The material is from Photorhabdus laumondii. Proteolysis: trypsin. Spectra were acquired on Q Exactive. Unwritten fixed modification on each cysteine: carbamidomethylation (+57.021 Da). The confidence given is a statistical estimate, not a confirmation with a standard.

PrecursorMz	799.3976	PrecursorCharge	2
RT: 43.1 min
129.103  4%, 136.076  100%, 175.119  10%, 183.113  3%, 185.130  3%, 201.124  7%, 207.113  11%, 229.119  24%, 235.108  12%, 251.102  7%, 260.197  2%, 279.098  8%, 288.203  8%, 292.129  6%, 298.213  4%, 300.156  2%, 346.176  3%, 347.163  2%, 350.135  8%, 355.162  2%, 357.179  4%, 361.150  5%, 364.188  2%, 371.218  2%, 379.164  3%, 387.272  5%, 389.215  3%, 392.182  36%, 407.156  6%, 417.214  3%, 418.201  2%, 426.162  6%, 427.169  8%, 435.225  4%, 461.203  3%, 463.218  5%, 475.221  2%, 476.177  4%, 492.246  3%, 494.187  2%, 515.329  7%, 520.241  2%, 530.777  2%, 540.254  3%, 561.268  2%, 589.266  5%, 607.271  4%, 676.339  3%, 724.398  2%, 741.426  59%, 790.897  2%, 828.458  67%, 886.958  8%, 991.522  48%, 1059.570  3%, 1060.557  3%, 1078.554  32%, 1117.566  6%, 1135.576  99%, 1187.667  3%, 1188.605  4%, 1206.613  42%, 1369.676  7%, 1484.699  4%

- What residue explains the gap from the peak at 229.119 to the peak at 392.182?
  With a residue mass of 163.063, tyrosine (Y) matches the gap of 163.063.

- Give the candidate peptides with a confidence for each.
  LDYAGSYSPEQVLR (almost certain)

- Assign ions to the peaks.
  175.119: y1
288.203: y2
387.272: y3
515.329: y4
741.426: y6
828.458: y7
991.522: y8
1078.554: y9
1135.576: y10
1206.613: y11
1369.676: y12
1484.699: y13
229.119: b2
392.182: b3
463.218: b4
520.241: b5
607.271: b6
724.398: y6-NH3
530.777: y9-H2O++
1117.566: y10-H2O
1188.605: y11-H2O
676.339: y12-H2O++
589.266: b6-H2O
201.124: a2
364.188: a3
435.225: a4
492.246: a5
207.113: int. YA-CO
235.108: int. YA
251.102: int. SY
279.098: int. DY
292.129: int. YAG
350.135: int. DYA
355.162: int. PEQ
357.179: int. EQV
379.164: int. YAGS
407.156: int. DYAG
136.076: immonium Y